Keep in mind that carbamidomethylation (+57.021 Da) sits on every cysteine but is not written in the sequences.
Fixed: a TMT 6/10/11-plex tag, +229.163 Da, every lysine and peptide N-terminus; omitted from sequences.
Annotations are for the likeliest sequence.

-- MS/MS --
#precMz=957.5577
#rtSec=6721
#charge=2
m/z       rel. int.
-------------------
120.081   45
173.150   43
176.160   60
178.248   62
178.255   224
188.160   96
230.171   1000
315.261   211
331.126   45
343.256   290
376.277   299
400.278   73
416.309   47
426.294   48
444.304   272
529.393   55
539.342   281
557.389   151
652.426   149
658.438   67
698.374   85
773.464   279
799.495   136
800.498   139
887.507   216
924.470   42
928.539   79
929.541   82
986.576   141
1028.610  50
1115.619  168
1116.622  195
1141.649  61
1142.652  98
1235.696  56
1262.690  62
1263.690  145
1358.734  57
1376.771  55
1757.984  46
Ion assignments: 376.277 -> y1 | 539.342 -> y2 | 652.426 -> y3 | 799.495 -> y4 | 928.539 -> y5 | 1141.649 -> y7 | 343.256 -> b1 | 444.304 -> b2 | 557.389 -> b3 | 658.438 -> b4 | 773.464 -> b5 | 887.507 -> b6 | 986.576 -> b7 | 1115.619 -> b8 | 1262.690 -> b9 | 426.294 -> b2-H2O | 315.261 -> a1 | 416.309 -> a2 | 529.393 -> a3 | 331.126 -> internal TDN | 120.081 -> Imm-F | 230.171 -> whole tag | 800.498 -> y4 M+1 | 929.541 -> y5 M+1 | 1116.622 -> b8 M+1
Candidate peptides:
- LTLTDNVEFLYK: confident, 99%
PTMs: only the fixed ones
Theoretical neutral mass: 1913.0916 Da
Explained intensity: 79%
Bonds covered: 11 of 11
Organism: Desulfitobacterium hafniense
Precursor neutral mass: 1913.101 Da
Peptide ends: one end was not made by the enzyme
Order taken from the database: none

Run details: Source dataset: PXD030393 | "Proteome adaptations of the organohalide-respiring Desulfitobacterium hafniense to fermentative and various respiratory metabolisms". The sample was taken from Desulfitobacterium hafniense DCB-2. Sample conditions: strain: DCB-2; material: cells; extract: OFF-Gel peptide fraction; fraction: 02. The sample was digested using trypsin. MS/MS on Orbitrap Fusion Lumos, fragmentation by HCD.